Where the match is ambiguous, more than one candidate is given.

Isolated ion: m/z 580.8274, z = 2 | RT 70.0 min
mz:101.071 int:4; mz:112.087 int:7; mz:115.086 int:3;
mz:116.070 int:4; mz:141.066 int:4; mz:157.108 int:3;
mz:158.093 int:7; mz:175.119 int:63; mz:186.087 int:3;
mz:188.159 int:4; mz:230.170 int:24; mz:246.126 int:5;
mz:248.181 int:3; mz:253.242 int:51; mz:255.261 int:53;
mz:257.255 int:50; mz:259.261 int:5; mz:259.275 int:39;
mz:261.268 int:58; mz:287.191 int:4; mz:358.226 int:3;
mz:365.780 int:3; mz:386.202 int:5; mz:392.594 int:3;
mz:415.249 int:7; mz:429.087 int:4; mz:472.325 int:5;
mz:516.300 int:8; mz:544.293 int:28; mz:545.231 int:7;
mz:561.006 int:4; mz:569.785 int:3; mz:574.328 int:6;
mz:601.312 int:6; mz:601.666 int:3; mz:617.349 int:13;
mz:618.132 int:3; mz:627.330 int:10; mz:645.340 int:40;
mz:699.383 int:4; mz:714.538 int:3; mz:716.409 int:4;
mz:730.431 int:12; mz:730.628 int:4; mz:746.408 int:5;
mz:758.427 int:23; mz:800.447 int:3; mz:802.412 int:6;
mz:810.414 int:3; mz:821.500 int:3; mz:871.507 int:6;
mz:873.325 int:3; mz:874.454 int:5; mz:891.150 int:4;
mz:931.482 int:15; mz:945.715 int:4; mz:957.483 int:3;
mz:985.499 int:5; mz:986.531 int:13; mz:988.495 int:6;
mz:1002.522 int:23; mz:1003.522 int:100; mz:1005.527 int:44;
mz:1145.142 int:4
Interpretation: (+229.16)-GQETILDR (prob. 99%)
Modifications: a TMT 6/10/11-plex tag on the N-terminus
Calculated mass: 1159.6400 Da
Explained intensity: 33%
Bond coverage: 7 of 7
Protein's organism: Mytilus galloprovincialis
Precursor neutral mass: 1159.640 Da
Residues the ladder does not order: none
Explained peaks:
imm(Q)	101.071
imm(R-NH3)	112.087
y1-H2O	157.108
y1-NH3	158.093
y1	175.119
cleaved tag	230.170
b1	287.191
y3-NH3	386.202
b2	415.249
a3	516.300
b3	544.293
a4	617.349
b4-H2O	627.330
b4	645.340
a5	730.431
y6	746.408
b5	758.427
b6	871.507
y7	874.454
b7	986.531

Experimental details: Biological source: Mytilus galloprovincialis. Sample details: run type: fraction series; material: gills; mixed conditions: control, solvent control (acetone) and TDCPP 10 µg/L at 7 and 28 days; extract: high pH reversed-phase peptide fraction; fraction: fraction 1. Peptides were produced with trypsin as the protease. The instrument was LTQ Orbitrap Elite.